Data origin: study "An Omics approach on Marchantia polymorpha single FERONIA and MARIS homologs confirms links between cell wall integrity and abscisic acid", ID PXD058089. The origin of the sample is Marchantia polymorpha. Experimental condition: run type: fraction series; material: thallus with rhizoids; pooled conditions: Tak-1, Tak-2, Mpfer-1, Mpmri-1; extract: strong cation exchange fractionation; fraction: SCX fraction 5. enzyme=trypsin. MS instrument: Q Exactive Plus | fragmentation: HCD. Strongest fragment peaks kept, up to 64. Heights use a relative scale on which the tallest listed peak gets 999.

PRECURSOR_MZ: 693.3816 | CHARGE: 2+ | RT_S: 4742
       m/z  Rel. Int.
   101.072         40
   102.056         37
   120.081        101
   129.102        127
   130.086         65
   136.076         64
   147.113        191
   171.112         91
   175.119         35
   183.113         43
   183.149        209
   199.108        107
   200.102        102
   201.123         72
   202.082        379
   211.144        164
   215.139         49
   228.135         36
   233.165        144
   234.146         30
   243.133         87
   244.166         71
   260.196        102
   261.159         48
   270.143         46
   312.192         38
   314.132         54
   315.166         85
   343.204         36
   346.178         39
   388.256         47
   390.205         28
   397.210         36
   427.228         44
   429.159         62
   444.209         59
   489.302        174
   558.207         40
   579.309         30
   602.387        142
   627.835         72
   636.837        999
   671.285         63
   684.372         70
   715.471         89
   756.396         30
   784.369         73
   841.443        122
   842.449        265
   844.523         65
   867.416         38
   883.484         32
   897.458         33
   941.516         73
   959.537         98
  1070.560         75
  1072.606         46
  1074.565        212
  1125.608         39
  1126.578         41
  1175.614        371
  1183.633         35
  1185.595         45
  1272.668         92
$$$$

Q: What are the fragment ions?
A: 101.072 [immonium Q] | 129.102 [y1-H2O] | 130.086 [y1-NH3] | 147.113 [y1] | 171.112 [int PT-CO] | 183.149 [a2] | 199.108 [int PT] | 211.144 [b2] | 215.139 [int LT] | 243.133 [int Q(deam)L] | 260.196 [y2] | 312.192 [b3] | 314.132 [int PTD] | 388.256 [y3] | 429.159 [int PTDD] | 489.302 [y4] | 558.207 [int PTDDQ(deam)] | 579.309 [y10-H2O^2] | 602.387 [y5] | 627.835 [y11-H2O^2] | 636.837 [y11^2] | 671.285 [b6] | 684.372 [precursor-H2O^2] | 715.471 [y6] | 784.369 [b7] | 897.458 [b8] | 959.537 [y8] | 1074.565 [y9] | 1175.614 [y10] | 1272.668 [y11]

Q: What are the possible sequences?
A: LPTDDQ(deam)LLTQIK [0.99]

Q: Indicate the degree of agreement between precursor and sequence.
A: m/z (calc) = 693.3798; error = +2.7 ppm.

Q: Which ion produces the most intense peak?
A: The identity of the m/z 636.837 peak is y11^2: the last 11 residues (PTDDQLLTQIK), charge 2+.